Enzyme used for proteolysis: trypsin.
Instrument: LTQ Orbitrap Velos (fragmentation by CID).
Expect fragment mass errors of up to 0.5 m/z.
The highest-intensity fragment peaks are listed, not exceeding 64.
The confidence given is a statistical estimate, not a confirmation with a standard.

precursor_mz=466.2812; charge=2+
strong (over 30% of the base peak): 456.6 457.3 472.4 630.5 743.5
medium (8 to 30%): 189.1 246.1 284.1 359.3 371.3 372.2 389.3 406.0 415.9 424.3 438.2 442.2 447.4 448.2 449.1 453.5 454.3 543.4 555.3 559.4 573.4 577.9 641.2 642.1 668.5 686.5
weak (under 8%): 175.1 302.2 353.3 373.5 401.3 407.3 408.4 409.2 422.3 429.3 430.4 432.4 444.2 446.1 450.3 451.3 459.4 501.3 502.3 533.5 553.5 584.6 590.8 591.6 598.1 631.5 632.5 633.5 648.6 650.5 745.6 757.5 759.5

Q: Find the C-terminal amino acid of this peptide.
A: Arginine (R)

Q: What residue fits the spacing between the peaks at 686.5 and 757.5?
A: With a residue mass of 71.0, alanine (A) matches the gap of 71.0.

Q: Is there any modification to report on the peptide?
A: No modification to report.

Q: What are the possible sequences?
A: STISALLAR
Posterior probability: 0.99
Other contenders: -

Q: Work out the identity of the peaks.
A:
m/z 175.1: y1+
m/z 189.1: b2+
m/z 246.1: y2+
m/z 302.2: b3+
m/z 359.3: y3+
m/z 371.3: b4-H2O+
m/z 372.2: y7++ or b4-NH3+
m/z 389.3: b4+
m/z 442.2: b5-H2O+
m/z 457.3: parent-H2O++
m/z 472.4: y4+
m/z 543.4: y5+
m/z 555.3: b6-H2O+
m/z 573.4: b6+
m/z 630.5: y6+
m/z 631.5: y6+ M+1
m/z 668.5: b7-H2O+
m/z 686.5: b7+
m/z 743.5: y7+
m/z 757.5: b8+

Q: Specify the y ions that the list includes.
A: y1, y2, y3, y4, y5, y6 and y7.

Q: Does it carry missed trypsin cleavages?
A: It has none.

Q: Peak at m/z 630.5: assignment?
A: At m/z 630.5: y6+, corresponding to the last 6 residues (SALLAR), charge 1+.

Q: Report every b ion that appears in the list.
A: b2, b3, b4, b6, b7 and b8.